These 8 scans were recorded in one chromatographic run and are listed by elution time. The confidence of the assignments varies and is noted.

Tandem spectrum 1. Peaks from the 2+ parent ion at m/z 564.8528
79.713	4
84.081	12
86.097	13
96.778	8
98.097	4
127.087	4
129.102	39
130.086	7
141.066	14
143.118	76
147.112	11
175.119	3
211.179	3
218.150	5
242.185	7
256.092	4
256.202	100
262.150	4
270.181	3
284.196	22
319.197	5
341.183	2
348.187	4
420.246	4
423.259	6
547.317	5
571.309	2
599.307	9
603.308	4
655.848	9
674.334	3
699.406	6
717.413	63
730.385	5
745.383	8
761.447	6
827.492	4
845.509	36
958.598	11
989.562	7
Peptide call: (cam)-LLKPSITTAK
How sure: probable, 85%
Modified residues: carbamidomethylation on the N-terminus
Elemental formula: C51H93N13O15
Monoisotopic mass: 1127.6914 Da
Bond coverage: 7 of 9
Residues whose order the peaks leave open: P4-I6
Marked peaks:
79.713	4	unknown
84.081	12	imm(K-NH3)
86.097	13	imm(L/I)
96.778	8	unknown
98.097	4	unknown
127.087	4	unknown
129.102	39	y1-H2O
130.086	7	y1-NH3
141.066	14	unknown
143.118	76	a1
147.112	11	y1
175.119	3	unknown
211.179	3	unknown
218.150	5	y2
242.185	7	int(LK)
256.092	4	unknown
256.202	100	a2
262.150	4	unknown
270.181	3	unknown
284.196	22	b2
319.197	5	y3
341.183	2	unknown
348.187	4	unknown
420.246	4	y4
423.259	6	y8 2+
547.317	5	unknown
571.309	2	int(PSITTA)
599.307	9	unknown
603.308	4	unknown
655.848	9	unknown
674.334	3	unknown
699.406	6	y7-H2O
717.413	63	y7
730.385	5	unknown
745.383	8	unknown
761.447	6	unknown
827.492	4	y8-H2O
845.509	36	y8
958.598	11	y9
989.562	7	unknown

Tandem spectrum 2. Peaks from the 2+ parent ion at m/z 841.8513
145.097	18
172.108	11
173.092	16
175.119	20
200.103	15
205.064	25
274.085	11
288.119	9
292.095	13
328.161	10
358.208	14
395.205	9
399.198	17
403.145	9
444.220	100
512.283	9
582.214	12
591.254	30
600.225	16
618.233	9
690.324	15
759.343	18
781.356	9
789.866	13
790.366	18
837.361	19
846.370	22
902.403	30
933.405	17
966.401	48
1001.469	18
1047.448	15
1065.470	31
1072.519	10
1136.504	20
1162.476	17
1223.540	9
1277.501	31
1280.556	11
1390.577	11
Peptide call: M(ox)GSIDDNSSGGSYGYR selected as M+1
How sure: probable, 90%
Modified residues: oxidation on M1
Elemental formula: C67H100N20O29S
Monoisotopic mass: 1680.6686 Da
Bond coverage: 10 of 15
Residues whose order the peaks leave open: M1-G2, G10-Y13, G14-Y15
Marked peaks:
145.097	18	unknown
172.108	11	unknown
173.092	16	unknown
175.119	20	y1
200.103	15	unknown
205.064	25	b2
274.085	11	b3-H2O
288.119	9	unknown
292.095	13	b3
328.161	10	unknown
358.208	14	unknown
395.205	9	y3
399.198	17	unknown
403.145	9	unknown
444.220	100	unknown
512.283	9	unknown
582.214	12	unknown
591.254	30	unknown
600.225	16	unknown
618.233	9	unknown
690.324	15	unknown
759.343	18	y7
781.356	9	unknown
789.866	13	unknown
790.366	18	unknown
837.361	19	unknown
846.370	22	y8
902.403	30	unknown
933.405	17	y9
966.401	48	unknown
1001.469	18	unknown
1047.448	15	y10
1065.470	31	unknown
1072.519	10	unknown
1136.504	20	unknown
1162.476	17	y11
1223.540	9	unknown
1277.501	31	y12
1280.556	11	unknown
1390.577	11	y13

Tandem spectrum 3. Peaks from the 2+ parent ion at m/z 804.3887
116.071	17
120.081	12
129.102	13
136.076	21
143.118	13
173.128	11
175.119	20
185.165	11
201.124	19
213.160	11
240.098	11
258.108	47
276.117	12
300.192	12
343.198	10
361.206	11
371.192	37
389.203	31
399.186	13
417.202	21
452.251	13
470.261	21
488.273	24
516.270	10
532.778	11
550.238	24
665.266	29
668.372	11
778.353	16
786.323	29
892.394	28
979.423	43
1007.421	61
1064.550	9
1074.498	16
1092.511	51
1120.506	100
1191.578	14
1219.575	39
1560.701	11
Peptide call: TSSLVIS(fo)NLDNTC(cam)R
How sure: probable, 90%
Modified residues: formylation on S7 and carbamidomethylation on C13
Elemental formula: C64H110N20O26S
Monoisotopic mass: 1606.7621 Da
Bond coverage: 9 of 13
Residues whose order the peaks leave open: T1-S3, N11-C13
Marked peaks:
116.071	17	unknown
120.081	12	unknown
129.102	13	unknown
136.076	21	unknown
143.118	13	unknown
173.128	11	int(SL-CO)
175.119	20	y1
185.165	11	int(LV-CO)
201.124	19	int(SL)
213.160	11	int(LV)
240.098	11	unknown
258.108	47	b3-H2O
276.117	12	b3
300.192	12	int(SLV)
343.198	10	unknown
361.206	11	a4
371.192	37	b4-H2O
389.203	31	b4
399.186	13	unknown
417.202	21	unknown
452.251	13	unknown
470.261	21	b5-H2O
488.273	24	b5
516.270	10	unknown
532.778	11	unknown
550.238	24	y4
665.266	29	y5
668.372	11	unknown
778.353	16	y6
786.323	29	unknown
892.394	28	y7
979.423	43	unknown
1007.421	61	y8
1064.550	9	unknown
1074.498	16	unknown
1092.511	51	unknown
1120.506	100	y9
1191.578	14	unknown
1219.575	39	y10
1560.701	11	unknown

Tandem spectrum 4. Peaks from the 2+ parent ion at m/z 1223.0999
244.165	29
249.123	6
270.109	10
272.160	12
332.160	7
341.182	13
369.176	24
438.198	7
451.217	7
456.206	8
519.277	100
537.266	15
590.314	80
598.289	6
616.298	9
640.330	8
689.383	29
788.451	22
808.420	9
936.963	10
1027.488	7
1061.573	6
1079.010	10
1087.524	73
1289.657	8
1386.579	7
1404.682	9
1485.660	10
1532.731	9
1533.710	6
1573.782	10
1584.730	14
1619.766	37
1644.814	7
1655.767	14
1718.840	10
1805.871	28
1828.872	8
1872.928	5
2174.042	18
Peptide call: (cam)-TLPDGVSVSQDNNC(cam)IVVAPSTSK
How sure: possible, 40%
Marked peaks:
244.165	29	a2
249.123	6	unknown
270.109	10	int(PDG)
272.160	12	b2
332.160	7	unknown
341.182	13	unknown
369.176	24	int(PDGV)
438.198	7	unknown
451.217	7	unknown
456.206	8	int(PDGVS)
519.277	100	y5
537.266	15	unknown
590.314	80	y6
598.289	6	unknown
616.298	9	unknown
640.330	8	b6
689.383	29	y7
788.451	22	y8
808.420	9	b8-H2O
936.963	10	unknown
1027.488	7	unknown
1061.573	6	y10
1079.010	10	y21-NH3 2+
1087.524	73	y21 2+
1289.657	8	y12
1386.579	7	unknown
1404.682	9	y13
1485.660	10	unknown
1532.731	9	y14
1533.710	6	unknown
1573.782	10	unknown
1584.730	14	unknown
1619.766	37	y15
1644.814	7	unknown
1655.767	14	unknown
1718.840	10	y16
1805.871	28	y17
1828.872	8	unknown
1872.928	5	unknown
2174.042	18	y21

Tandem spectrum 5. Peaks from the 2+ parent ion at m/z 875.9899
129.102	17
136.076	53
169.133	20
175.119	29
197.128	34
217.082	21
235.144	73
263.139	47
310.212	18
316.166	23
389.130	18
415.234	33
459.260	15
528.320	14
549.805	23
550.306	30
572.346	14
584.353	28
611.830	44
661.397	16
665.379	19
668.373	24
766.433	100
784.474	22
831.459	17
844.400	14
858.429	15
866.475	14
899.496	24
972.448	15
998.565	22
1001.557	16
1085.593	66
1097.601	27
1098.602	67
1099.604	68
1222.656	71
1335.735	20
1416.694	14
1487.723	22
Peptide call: AFPVIHSVDSLPLAQR selected as M+1
How sure: confident, 99%
Modified residues: none
Elemental formula: C80H128N22O22
Monoisotopic mass: 1748.9574 Da
Bond coverage: 10 of 15
Residues whose order the peaks leave open: A1-F2, S10-L11, P12-Q15
Marked peaks:
129.102	17	unknown
136.076	53	unknown
169.133	20	int(PV-CO)
175.119	29	y1
197.128	34	int(PV)
217.082	21	unknown
235.144	73	unknown
263.139	47	unknown
310.212	18	int(PVI)
316.166	23	b3
389.130	18	unknown
415.234	33	b4
459.260	15	unknown
528.320	14	b5
549.805	23	unknown
550.306	30	unknown
572.346	14	unknown
584.353	28	y5
611.830	44	y11 2+
661.397	16	unknown
665.379	19	b6
668.373	24	y12 2+
766.433	100	y14 2+
784.474	22	y7
831.459	17	y15-NH3 2+
844.400	14	unknown
858.429	15	unknown
866.475	14	precursor-H2O 2+
899.496	24	y8
972.448	15	unknown
998.565	22	y9
1001.557	16	unknown
1085.593	66	y10
1097.601	27	unknown
1098.602	67	unknown
1099.604	68	unknown
1222.656	71	y11
1335.735	20	y12
1416.694	14	unknown
1487.723	22	unknown

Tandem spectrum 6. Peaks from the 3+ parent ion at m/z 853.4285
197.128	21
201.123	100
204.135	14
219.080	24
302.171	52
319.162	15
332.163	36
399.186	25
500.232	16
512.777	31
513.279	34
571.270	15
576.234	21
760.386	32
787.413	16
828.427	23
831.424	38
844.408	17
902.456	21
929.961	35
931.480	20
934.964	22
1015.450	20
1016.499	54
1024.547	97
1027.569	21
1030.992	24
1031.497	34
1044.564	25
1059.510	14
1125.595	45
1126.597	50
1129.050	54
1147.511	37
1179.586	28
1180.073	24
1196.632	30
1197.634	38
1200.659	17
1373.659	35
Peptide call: TVTPVSDPC(cam)VGNLATPVNSGYFIK with a sodium ion in place of a proton (+21.982 Da) (unlocalised)
How sure: possible, 40%
Marked peaks:
197.128	21	unknown
201.123	100	b2
204.135	14	y3 2+
219.080	24	unknown
302.171	52	b3
319.162	15	unknown
332.163	36	unknown
399.186	25	unknown
500.232	16	unknown
512.777	31	y9 2+
513.279	34	y9 2+ M+1
571.270	15	unknown
576.234	21	unknown
760.386	32	unknown
787.413	16	unknown
828.427	23	y7
831.424	38	unknown
844.408	17	unknown
902.456	21	unknown
929.961	35	unknown
931.480	20	unknown
934.964	22	unknown
1015.450	20	unknown
1016.499	54	unknown
1024.547	97	y9
1027.569	21	unknown
1030.992	24	y19 2+
1031.497	34	y19 2+ M+1
1044.564	25	unknown
1059.510	14	unknown
1125.595	45	y10
1126.597	50	y10 M+1
1129.050	54	y21 2+
1147.511	37	unknown
1179.586	28	unknown
1180.073	24	unknown
1196.632	30	y11
1197.634	38	y11 M+1
1200.659	17	unknown
1373.659	35	unknown

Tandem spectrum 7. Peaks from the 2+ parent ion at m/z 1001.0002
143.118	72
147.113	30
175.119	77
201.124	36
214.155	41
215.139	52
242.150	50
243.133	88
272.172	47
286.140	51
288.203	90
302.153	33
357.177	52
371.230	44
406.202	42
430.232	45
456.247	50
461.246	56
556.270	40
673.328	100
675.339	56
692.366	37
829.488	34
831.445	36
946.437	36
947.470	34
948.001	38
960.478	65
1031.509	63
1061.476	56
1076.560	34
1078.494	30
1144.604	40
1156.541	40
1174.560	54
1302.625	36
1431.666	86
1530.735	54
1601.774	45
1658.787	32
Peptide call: LN(deam)GIAVEQLDDDELADLR selected as M+1
How sure: probable, 90%
Modified residues: deamidation on N2
Elemental formula: C84H138N22O34
Monoisotopic mass: 1998.9746 Da
Bond coverage: 10 of 17
Residues whose order the peaks leave open: L1-G3, D11-D16
Marked peaks:
143.118	72	unknown
147.113	30	unknown
175.119	77	y1
201.124	36	a2
214.155	41	unknown
215.139	52	unknown
242.150	50	int(GIA)
243.133	88	unknown
272.172	47	unknown
286.140	51	b3
288.203	90	y2
302.153	33	unknown
357.177	52	int(VEQ)
371.230	44	unknown
406.202	42	unknown
430.232	45	unknown
456.247	50	unknown
461.246	56	unknown
556.270	40	unknown
673.328	100	unknown
675.339	56	unknown
692.366	37	unknown
829.488	34	unknown
831.445	36	unknown
946.437	36	y8
947.470	34	unknown
948.001	38	unknown
960.478	65	unknown
1031.509	63	unknown
1061.476	56	y9
1076.560	34	unknown
1078.494	30	unknown
1144.604	40	unknown
1156.541	40	y10-H2O
1174.560	54	y10
1302.625	36	y11
1431.666	86	y12
1530.735	54	y13
1601.774	45	y14
1658.787	32	unknown

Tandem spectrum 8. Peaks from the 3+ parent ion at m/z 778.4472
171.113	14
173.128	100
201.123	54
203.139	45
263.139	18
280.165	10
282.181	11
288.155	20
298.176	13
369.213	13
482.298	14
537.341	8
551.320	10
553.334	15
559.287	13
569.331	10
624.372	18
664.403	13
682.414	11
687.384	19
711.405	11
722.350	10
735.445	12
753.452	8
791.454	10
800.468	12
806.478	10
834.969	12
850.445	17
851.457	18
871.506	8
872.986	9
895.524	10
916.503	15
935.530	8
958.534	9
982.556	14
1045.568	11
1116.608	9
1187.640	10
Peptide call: TVSPLALAASSAIKPVTFNYVAL
How sure: probable, 90%
Modified residues: none
Elemental formula: C109H177N25O31
Monoisotopic mass: 2332.3042 Da
Bond coverage: 6 of 22
Specificity: one end was not made by the enzyme
Residues whose order the peaks leave open: T1-V2, P4-A6, A9-V21, A22-L23
Marked peaks:
171.113	14	int(VA)
173.128	100	a2
201.123	54	b2
203.139	45	y2
263.139	18	int(YV)
280.165	10	int(SPL-H2O)
282.181	11	int(PLA)
288.155	20	b3
298.176	13	int(SPL)
369.213	13	int(SPLA)
482.298	14	unknown
537.341	8	int(PLALAA)
551.320	10	b6-H2O
553.334	15	unknown
559.287	13	int(PVTFN)
569.331	10	b6
624.372	18	unknown
664.403	13	b7-H2O
682.414	11	b7
687.384	19	unknown
711.405	11	unknown
722.350	10	int(PVTFNY)
735.445	12	b8-H2O
753.452	8	b8
791.454	10	unknown
800.468	12	unknown
806.478	10	b9-H2O
834.969	12	unknown
850.445	17	unknown
851.457	18	unknown
871.506	8	unknown
872.986	9	unknown
895.524	10	unknown
916.503	15	unknown
935.530	8	unknown
958.534	9	unknown
982.556	14	unknown
1045.568	11	unknown
1116.608	9	unknown
1187.640	10	unknown

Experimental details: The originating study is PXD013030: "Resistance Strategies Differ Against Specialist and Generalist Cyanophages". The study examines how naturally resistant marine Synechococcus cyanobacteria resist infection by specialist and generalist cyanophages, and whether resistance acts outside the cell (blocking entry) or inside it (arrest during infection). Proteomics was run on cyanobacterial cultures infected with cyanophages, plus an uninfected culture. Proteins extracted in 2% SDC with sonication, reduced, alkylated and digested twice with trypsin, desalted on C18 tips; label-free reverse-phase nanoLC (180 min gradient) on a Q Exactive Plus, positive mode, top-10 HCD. Proteolysis was carried out with trypsin. How were the ions fragmented? By HCD.